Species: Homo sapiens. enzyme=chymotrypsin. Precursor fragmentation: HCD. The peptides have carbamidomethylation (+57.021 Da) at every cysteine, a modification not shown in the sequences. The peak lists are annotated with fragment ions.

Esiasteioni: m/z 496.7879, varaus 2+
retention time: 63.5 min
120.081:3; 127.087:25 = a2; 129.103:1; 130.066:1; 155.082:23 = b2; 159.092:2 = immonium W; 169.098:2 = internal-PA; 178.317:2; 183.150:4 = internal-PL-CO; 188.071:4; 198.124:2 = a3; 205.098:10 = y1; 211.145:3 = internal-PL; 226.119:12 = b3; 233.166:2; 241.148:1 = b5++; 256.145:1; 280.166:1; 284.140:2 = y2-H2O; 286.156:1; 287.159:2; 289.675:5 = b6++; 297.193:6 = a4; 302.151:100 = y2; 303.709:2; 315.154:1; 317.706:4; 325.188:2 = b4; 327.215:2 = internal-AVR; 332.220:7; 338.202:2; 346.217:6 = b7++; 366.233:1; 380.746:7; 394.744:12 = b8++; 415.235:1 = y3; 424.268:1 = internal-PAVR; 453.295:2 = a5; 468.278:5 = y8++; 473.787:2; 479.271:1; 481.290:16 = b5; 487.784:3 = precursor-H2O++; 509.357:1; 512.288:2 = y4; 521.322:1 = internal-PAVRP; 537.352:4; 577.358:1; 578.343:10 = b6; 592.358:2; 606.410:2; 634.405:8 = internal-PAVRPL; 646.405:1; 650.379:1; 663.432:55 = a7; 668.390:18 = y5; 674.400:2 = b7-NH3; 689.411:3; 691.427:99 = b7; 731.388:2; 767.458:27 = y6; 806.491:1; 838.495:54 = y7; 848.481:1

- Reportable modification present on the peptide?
  No modifications to list.

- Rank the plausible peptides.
  GPAVRPLPW (confidence 99%)

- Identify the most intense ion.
  The peak at m/z 302.151 is assigned to y2, which represents the last 2 residues (PW), charge 1+.

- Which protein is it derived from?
  Complement factor D (CFD, P00746), residues 127 to 135.

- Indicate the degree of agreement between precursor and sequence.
  Referenced to the computed m/z of 496.7874, the error is +0.9 ppm.